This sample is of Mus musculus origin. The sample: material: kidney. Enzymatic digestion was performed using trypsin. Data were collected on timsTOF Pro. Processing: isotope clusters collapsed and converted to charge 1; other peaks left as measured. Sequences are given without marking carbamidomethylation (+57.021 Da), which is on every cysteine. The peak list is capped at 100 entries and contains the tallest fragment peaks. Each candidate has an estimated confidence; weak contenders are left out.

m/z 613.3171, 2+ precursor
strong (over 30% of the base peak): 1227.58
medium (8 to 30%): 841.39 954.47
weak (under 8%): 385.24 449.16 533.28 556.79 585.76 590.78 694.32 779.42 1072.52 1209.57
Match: GK(hib)IFTEWMK [0.40]; alternatively something else [0.60]
Neutral mass: 1224.620 Da
What each peak is: 954.47 y7, 841.39 y6, 385.24 b3, 694.32 y5